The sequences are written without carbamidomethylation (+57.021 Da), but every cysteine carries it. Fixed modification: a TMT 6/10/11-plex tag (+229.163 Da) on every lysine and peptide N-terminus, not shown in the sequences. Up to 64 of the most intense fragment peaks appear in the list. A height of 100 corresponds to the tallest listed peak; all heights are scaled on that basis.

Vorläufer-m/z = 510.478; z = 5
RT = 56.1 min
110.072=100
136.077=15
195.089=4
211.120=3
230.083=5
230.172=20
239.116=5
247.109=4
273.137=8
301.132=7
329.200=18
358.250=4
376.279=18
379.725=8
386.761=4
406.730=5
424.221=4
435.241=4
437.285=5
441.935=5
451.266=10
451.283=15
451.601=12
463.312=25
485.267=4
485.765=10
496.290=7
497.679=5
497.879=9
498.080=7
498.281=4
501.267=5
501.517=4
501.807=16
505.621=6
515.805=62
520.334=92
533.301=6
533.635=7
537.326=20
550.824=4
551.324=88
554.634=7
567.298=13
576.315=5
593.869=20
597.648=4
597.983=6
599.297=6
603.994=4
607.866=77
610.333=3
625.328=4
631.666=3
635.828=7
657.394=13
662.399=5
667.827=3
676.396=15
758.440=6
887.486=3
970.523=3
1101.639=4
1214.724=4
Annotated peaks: 110.072 = immonium H | 136.077 = immonium Y | 195.089 = int. HG | 211.120 = int. TH-CO | 230.172 = tag ion | 239.116 = int. TH | 273.137 = int. HY-CO | 301.132 = int. HY | 329.200 = y4^2+ | 358.250 = b2^2+ | 376.279 = y1 | 379.725 = y5^2+ | 386.761 = b3^2+ | 435.241 = y6-H2O^2+ | 451.266 = b8^3+ | 451.283 = b4^2+ | 451.601 = b8^3+ 13C | 463.312 = y2 | 497.679 = precursor-CH4SO^5+ | 497.879 = precursor-CH4SO^5+ 13C | 498.080 = precursor-CH4SO^5+ 13C2 | 498.281 = precursor-CH4SO^5+ 13C3 | 505.621 = b9^3+ | 515.805 = b5^2+ | 520.334 = y3 | 551.324 = b6^2+ | 554.634 = b10^3+ | 567.298 = y8-CH4SO^2+ | 597.648 = b11^3+ | 597.983 = b11^3+ 13C | 599.297 = y8^2+ | 607.866 = b7^2+ | 635.828 = y9-CH4SO^2+ | 657.394 = y4 | 667.827 = y9^2+ | 676.396 = b8^2+ | 758.440 = y5 | 887.486 = y6 | 970.523 = y7-CH4SO | 1101.639 = b6 | 1214.724 = b7
Leading candidate: QKGEEALHYM(+15.99)ETHGSK
Estimated confidence: 99%
Modified residues: oxidation on M10 | Chemical formula: C102[13C]12H181N26[15N]3O34S | Matched intensity: 82% | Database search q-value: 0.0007

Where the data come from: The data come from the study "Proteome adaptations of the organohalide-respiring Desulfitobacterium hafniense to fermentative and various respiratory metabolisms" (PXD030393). In terms of species, the sample is from Desulfitobacterium hafniense DCB-2. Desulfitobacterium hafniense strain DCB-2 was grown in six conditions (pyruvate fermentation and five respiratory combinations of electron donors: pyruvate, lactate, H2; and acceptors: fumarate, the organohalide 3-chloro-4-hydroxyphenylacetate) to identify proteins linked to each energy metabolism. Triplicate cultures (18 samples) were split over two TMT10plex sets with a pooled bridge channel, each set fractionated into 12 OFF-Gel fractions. Recorded for this sample: strain: DCB-2; material: cells; extract: OFF-Gel peptide fraction; fraction: 08. Protease used: trypsin. Fragmentation was carried out by HCD, with Orbitrap Fusion Lumos as the instrument.